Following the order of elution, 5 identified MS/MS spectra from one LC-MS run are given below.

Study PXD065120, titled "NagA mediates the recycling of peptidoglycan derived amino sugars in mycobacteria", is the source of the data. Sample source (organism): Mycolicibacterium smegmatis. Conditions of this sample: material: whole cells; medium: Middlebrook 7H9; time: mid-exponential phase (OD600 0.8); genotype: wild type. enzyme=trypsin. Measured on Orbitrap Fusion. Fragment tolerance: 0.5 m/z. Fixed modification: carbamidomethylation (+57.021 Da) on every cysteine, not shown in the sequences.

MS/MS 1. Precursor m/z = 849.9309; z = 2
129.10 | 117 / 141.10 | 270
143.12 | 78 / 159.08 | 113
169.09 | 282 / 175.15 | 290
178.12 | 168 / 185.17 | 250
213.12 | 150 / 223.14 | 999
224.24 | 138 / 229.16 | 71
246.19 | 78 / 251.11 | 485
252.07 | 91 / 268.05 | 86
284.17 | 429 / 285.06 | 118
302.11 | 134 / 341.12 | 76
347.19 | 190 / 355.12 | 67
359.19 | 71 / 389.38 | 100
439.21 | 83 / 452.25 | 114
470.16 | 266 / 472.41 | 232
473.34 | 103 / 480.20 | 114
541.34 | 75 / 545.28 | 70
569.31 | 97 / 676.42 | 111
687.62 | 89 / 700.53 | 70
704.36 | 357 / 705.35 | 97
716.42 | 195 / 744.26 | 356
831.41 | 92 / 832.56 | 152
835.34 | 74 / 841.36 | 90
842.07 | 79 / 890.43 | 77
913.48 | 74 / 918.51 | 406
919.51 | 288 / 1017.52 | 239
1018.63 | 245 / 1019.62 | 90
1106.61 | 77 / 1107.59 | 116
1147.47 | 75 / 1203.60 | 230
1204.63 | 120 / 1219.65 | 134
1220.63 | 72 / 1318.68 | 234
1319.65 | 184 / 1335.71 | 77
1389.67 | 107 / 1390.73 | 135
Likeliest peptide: IVPADGEVSDEDLIAR
Conf.: confident, 99%
PTMs: none
Mass error: +0.0 ppm
Backbone bonds with an ion: 12 of 15
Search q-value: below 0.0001
Neutral mass: 1697.847 Da
Order not shown by the fragments: I1-V2, G6-E7, E11-D12
Ion assignments:
129.10 | 117 = unknown / 141.10 | 270 = unknown
143.12 | 78 = unknown / 159.08 | 113 = unknown
169.09 | 282 = unknown / 175.15 | 290 = y1
178.12 | 168 = unknown / 185.17 | 250 = a2
213.12 | 150 = b2 / 223.14 | 999 = unknown
224.24 | 138 = unknown / 229.16 | 71 = y2-NH3
246.19 | 78 = y2 / 251.11 | 485 = unknown
252.07 | 91 = unknown / 268.05 | 86 = unknown
284.17 | 429 = unknown / 285.06 | 118 = unknown
302.11 | 134 = unknown / 341.12 | 76 = y3-H2O
347.19 | 190 = unknown / 355.12 | 67 = unknown
359.19 | 71 = y3 / 389.38 | 100 = unknown
439.21 | 83 = unknown / 452.25 | 114 = unknown
470.16 | 266 = unknown / 472.41 | 232 = y4
473.34 | 103 = unknown / 480.20 | 114 = unknown
541.34 | 75 = unknown / 545.28 | 70 = unknown
569.31 | 97 = y5-H2O / 676.42 | 111 = unknown
687.62 | 89 = unknown / 700.53 | 70 = unknown
704.36 | 357 = unknown / 705.35 | 97 = unknown
716.42 | 195 = y6 / 744.26 | 356 = y14(2+)
831.41 | 92 = y7 / 832.56 | 152 = unknown
835.34 | 74 = unknown / 841.36 | 90 = unknown
842.07 | 79 = unknown / 890.43 | 77 = unknown
913.48 | 74 = unknown / 918.51 | 406 = y8
919.51 | 288 = y8 isotope / 1017.52 | 239 = y9
1018.63 | 245 = unknown / 1019.62 | 90 = unknown
1106.61 | 77 = unknown / 1107.59 | 116 = unknown
1147.47 | 75 = unknown / 1203.60 | 230 = y11
1204.63 | 120 = y11 isotope / 1219.65 | 134 = unknown
1220.63 | 72 = unknown / 1318.68 | 234 = y12
1319.65 | 184 = y12 isotope / 1335.71 | 77 = unknown
1389.67 | 107 = y13 / 1390.73 | 135 = unknown

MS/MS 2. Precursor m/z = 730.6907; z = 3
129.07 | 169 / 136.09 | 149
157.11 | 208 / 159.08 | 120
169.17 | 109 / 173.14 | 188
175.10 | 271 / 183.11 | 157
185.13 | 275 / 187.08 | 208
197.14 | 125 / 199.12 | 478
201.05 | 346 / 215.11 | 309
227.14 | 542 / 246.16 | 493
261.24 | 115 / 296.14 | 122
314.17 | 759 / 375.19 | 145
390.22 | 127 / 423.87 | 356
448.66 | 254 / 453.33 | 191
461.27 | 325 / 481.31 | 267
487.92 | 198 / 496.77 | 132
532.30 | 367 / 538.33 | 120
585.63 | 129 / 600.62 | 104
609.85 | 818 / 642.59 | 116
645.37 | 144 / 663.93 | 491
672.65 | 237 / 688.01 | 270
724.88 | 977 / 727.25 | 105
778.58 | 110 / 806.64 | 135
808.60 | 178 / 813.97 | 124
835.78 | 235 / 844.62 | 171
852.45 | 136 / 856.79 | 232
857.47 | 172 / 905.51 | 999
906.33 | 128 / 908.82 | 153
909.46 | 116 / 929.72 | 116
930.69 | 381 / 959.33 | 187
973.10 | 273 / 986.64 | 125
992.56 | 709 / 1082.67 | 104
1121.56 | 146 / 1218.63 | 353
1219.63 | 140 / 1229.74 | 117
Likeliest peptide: EALFTLGDRPEDRWEEAR
Conf.: probable, 90%
PTMs: none
Mass error: +0.1 ppm
Backbone bonds with an ion: 10 of 17
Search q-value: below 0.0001
Neutral mass: 2189.050 Da
Order not shown by the fragments: T5-D8, R9-E11, R13-E15
Ion assignments:
129.07 | 169 = unknown / 136.09 | 149 = unknown
157.11 | 208 = y1-H2O / 159.08 | 120 = immonium W
169.17 | 109 = unknown / 173.14 | 188 = a2
175.10 | 271 = y1 / 183.11 | 157 = b2-H2O
185.13 | 275 = unknown / 187.08 | 208 = unknown
197.14 | 125 = unknown / 199.12 | 478 = unknown
201.05 | 346 = b2 / 215.11 | 309 = unknown
227.14 | 542 = unknown / 246.16 | 493 = y2
261.24 | 115 = unknown / 296.14 | 122 = b3-H2O
314.17 | 759 = b3 / 375.19 | 145 = y3
390.22 | 127 = unknown / 423.87 | 356 = y6(2+)
448.66 | 254 = y10(3+) / 453.33 | 191 = unknown
461.27 | 325 = b4 / 481.31 | 267 = unknown
487.92 | 198 = unknown / 496.77 | 132 = unknown
532.30 | 367 = unknown / 538.33 | 120 = unknown
585.63 | 129 = unknown / 600.62 | 104 = unknown
609.85 | 818 = unknown / 642.59 | 116 = unknown
645.37 | 144 = unknown / 663.93 | 491 = unknown
672.65 | 237 = unknown / 688.01 | 270 = y17(3+)
724.88 | 977 = precursor-H2O(3+) / 727.25 | 105 = unknown
778.58 | 110 = unknown / 806.64 | 135 = unknown
808.60 | 178 = unknown / 813.97 | 124 = unknown
835.78 | 235 = unknown / 844.62 | 171 = unknown
852.45 | 136 = unknown / 856.79 | 232 = unknown
857.47 | 172 = unknown / 905.51 | 999 = unknown
906.33 | 128 = unknown / 908.82 | 153 = unknown
909.46 | 116 = unknown / 929.72 | 116 = unknown
930.69 | 381 = unknown / 959.33 | 187 = unknown
973.10 | 273 = b16(2+) / 986.64 | 125 = unknown
992.56 | 709 = unknown / 1082.67 | 104 = unknown
1121.56 | 146 = unknown / 1218.63 | 353 = unknown
1219.63 | 140 = unknown / 1229.74 | 117 = b11

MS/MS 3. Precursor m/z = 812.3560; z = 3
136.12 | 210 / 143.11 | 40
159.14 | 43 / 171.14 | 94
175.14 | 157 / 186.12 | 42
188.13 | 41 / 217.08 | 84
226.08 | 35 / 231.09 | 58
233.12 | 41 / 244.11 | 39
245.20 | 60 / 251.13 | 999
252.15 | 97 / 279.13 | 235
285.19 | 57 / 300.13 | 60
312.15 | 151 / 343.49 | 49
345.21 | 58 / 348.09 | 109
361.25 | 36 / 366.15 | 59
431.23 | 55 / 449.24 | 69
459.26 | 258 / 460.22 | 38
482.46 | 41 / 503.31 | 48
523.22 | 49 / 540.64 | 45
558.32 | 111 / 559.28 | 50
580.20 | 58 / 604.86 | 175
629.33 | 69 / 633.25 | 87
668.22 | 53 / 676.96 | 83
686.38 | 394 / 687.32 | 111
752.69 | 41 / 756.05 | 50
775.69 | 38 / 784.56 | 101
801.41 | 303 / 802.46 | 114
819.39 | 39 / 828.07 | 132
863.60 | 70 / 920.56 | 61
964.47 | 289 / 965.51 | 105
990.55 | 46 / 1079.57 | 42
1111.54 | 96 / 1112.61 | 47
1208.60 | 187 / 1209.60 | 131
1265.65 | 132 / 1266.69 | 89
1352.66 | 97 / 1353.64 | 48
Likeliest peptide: DYSTENASGGTSGPFYDGAVFHR
Conf.: confident, 99%
PTMs: none
Mass error: -0.0 ppm
Backbone bonds with an ion: 19 of 22
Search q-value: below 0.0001
Neutral mass: 2434.046 Da
Order not shown by the fragments: D1-Y2, T4-E5, G10-T11
Ion assignments:
136.12 | 210 = immonium Y / 143.11 | 40 = unknown
159.14 | 43 = unknown / 171.14 | 94 = unknown
175.14 | 157 = y1 / 186.12 | 42 = unknown
188.13 | 41 = unknown / 217.08 | 84 = unknown
226.08 | 35 = unknown / 231.09 | 58 = unknown
233.12 | 41 = unknown / 244.11 | 39 = unknown
245.20 | 60 = unknown / 251.13 | 999 = a2
252.15 | 97 = unknown / 279.13 | 235 = b2
285.19 | 57 = unknown / 300.13 | 60 = unknown
312.15 | 151 = y2 / 343.49 | 49 = unknown
345.21 | 58 = unknown / 348.09 | 109 = b3-H2O
361.25 | 36 = unknown / 366.15 | 59 = b3
431.23 | 55 = unknown / 449.24 | 69 = b4-H2O
459.26 | 258 = y3 / 460.22 | 38 = y3 isotope
482.46 | 41 = unknown / 503.31 | 48 = unknown
523.22 | 49 = unknown / 540.64 | 45 = unknown
558.32 | 111 = y4 / 559.28 | 50 = y4 isotope
580.20 | 58 = unknown / 604.86 | 175 = y10(2+)
629.33 | 69 = y5 / 633.25 | 87 = y11(2+)
668.22 | 53 = unknown / 676.96 | 83 = y12(2+)
686.38 | 394 = y6 / 687.32 | 111 = y6 isotope
752.69 | 41 = unknown / 756.05 | 50 = y14(2+)
775.69 | 38 = unknown / 784.56 | 101 = y15(2+)
801.41 | 303 = y7 / 802.46 | 114 = y7 isotope
819.39 | 39 = unknown / 828.07 | 132 = y16(2+)
863.60 | 70 = y17(2+) / 920.56 | 61 = y18(2+)
964.47 | 289 = y8 / 965.51 | 105 = y8 isotope
990.55 | 46 = unknown / 1079.57 | 42 = unknown
1111.54 | 96 = y9 / 1112.61 | 47 = y9 isotope
1208.60 | 187 = y10 / 1209.60 | 131 = y10 isotope
1265.65 | 132 = y11 / 1266.69 | 89 = y11 isotope
1352.66 | 97 = y12 / 1353.64 | 48 = y12 isotope

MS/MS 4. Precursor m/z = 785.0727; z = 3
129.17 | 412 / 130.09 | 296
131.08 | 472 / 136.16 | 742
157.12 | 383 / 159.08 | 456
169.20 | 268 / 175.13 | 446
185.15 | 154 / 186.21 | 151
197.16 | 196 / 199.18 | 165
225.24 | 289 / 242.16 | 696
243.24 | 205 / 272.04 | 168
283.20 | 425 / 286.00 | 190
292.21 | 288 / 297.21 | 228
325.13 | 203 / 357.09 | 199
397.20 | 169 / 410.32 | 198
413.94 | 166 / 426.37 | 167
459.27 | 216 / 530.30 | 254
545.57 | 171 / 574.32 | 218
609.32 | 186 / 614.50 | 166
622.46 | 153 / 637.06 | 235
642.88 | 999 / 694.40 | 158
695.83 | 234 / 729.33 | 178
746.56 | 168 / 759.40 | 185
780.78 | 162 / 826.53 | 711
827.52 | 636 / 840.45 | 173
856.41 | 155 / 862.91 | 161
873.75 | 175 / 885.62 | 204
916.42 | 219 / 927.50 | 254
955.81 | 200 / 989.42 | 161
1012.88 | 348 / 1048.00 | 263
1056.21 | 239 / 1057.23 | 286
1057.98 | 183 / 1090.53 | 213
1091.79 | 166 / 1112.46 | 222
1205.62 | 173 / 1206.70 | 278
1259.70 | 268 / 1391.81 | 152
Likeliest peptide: LQTTYQIDGKDYTPAQLLER
Conf.: confident, 99%
PTMs: none
Mass error: +0.1 ppm
Backbone bonds with an ion: 9 of 19
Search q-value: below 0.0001
Neutral mass: 2352.196 Da
Order not shown by the fragments: L1-Q2, Y5-D8, G9-K10, D11-Y12, A15-Q16, L17-E19
Ion assignments:
129.17 | 412 = unknown / 130.09 | 296 = unknown
131.08 | 472 = unknown / 136.16 | 742 = immonium Y
157.12 | 383 = y1-H2O / 159.08 | 456 = unknown
169.20 | 268 = unknown / 175.13 | 446 = y1
185.15 | 154 = unknown / 186.21 | 151 = unknown
197.16 | 196 = unknown / 199.18 | 165 = unknown
225.24 | 289 = unknown / 242.16 | 696 = b2
243.24 | 205 = unknown / 272.04 | 168 = unknown
283.20 | 425 = unknown / 286.00 | 190 = unknown
292.21 | 288 = unknown / 297.21 | 228 = unknown
325.13 | 203 = b3-H2O / 357.09 | 199 = unknown
397.20 | 169 = unknown / 410.32 | 198 = unknown
413.94 | 166 = y7(2+) / 426.37 | 167 = unknown
459.27 | 216 = unknown / 530.30 | 254 = y4
545.57 | 171 = unknown / 574.32 | 218 = unknown
609.32 | 186 = unknown / 614.50 | 166 = unknown
622.46 | 153 = unknown / 637.06 | 235 = unknown
642.88 | 999 = unknown / 694.40 | 158 = unknown
695.83 | 234 = y12(2+) / 729.33 | 178 = y6
746.56 | 168 = unknown / 759.40 | 185 = unknown
780.78 | 162 = unknown / 826.53 | 711 = y7
827.52 | 636 = unknown / 840.45 | 173 = unknown
856.41 | 155 = unknown / 862.91 | 161 = unknown
873.75 | 175 = unknown / 885.62 | 204 = unknown
916.42 | 219 = unknown / 927.50 | 254 = y8
955.81 | 200 = y16(2+) / 989.42 | 161 = unknown
1012.88 | 348 = unknown / 1048.00 | 263 = unknown
1056.21 | 239 = unknown / 1057.23 | 286 = unknown
1057.98 | 183 = unknown / 1090.53 | 213 = y9 or b19(2+)
1091.79 | 166 = unknown / 1112.46 | 222 = unknown
1205.62 | 173 = y10 / 1206.70 | 278 = unknown
1259.70 | 268 = unknown / 1391.81 | 152 = unknown

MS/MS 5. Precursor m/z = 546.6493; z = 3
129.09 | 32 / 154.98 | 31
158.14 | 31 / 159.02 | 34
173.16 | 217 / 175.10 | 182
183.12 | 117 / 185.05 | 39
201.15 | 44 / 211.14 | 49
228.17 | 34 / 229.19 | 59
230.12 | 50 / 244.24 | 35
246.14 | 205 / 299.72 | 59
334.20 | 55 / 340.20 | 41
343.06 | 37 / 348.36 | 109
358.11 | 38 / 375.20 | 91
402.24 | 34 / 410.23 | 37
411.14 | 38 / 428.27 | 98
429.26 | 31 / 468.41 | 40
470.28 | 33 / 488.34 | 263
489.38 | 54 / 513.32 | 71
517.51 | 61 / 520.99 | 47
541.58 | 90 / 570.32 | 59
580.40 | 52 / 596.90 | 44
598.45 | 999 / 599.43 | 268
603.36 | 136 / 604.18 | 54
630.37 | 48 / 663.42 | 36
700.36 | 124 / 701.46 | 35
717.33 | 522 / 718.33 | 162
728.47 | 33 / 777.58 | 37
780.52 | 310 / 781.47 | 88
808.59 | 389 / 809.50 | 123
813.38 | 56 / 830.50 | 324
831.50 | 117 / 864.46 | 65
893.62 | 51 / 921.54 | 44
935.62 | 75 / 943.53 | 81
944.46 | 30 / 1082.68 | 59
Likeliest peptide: RLASLGPLLNDLEAR
Conf.: confident, 99%
PTMs: none
Mass error: +0.0 ppm
Backbone bonds with an ion: 10 of 14
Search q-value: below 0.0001
Neutral mass: 1636.926 Da
Order not shown by the fragments: R1-S4, L5-G6
Ion assignments:
129.09 | 32 = a1 / 154.98 | 31 = unknown
158.14 | 31 = y1-NH3 / 159.02 | 34 = unknown
173.16 | 217 = unknown / 175.10 | 182 = y1
183.12 | 117 = unknown / 185.05 | 39 = unknown
201.15 | 44 = unknown / 211.14 | 49 = unknown
228.17 | 34 = y2-H2O / 229.19 | 59 = y2-NH3
230.12 | 50 = unknown / 244.24 | 35 = unknown
246.14 | 205 = y2 / 299.72 | 59 = b6(2+)
334.20 | 55 = unknown / 340.20 | 41 = unknown
343.06 | 37 = unknown / 348.36 | 109 = b7(2+)
358.11 | 38 = unknown / 375.20 | 91 = y3
402.24 | 34 = unknown / 410.23 | 37 = unknown
411.14 | 38 = unknown / 428.27 | 98 = b4
429.26 | 31 = b4 isotope / 468.41 | 40 = unknown
470.28 | 33 = y4-H2O / 488.34 | 263 = y4
489.38 | 54 = y4 isotope / 513.32 | 71 = unknown
517.51 | 61 = unknown / 520.99 | 47 = y9(2+)
541.58 | 90 = unknown / 570.32 | 59 = unknown
580.40 | 52 = b6-H2O / 596.90 | 44 = unknown
598.45 | 999 = b6 / 599.43 | 268 = b6 isotope
603.36 | 136 = y5 / 604.18 | 54 = y5 isotope
630.37 | 48 = unknown / 663.42 | 36 = unknown
700.36 | 124 = y6-NH3 / 701.46 | 35 = y6-NH3 isotope
717.33 | 522 = y6 / 718.33 | 162 = y6 isotope
728.47 | 33 = unknown / 777.58 | 37 = unknown
780.52 | 310 = unknown / 781.47 | 88 = unknown
808.59 | 389 = b8 / 809.50 | 123 = b8 isotope
813.38 | 56 = unknown / 830.50 | 324 = y7
831.50 | 117 = y7 isotope / 864.46 | 65 = unknown
893.62 | 51 = unknown / 921.54 | 44 = b9
935.62 | 75 = unknown / 943.53 | 81 = y8
944.46 | 30 = y8 isotope / 1082.68 | 59 = unknown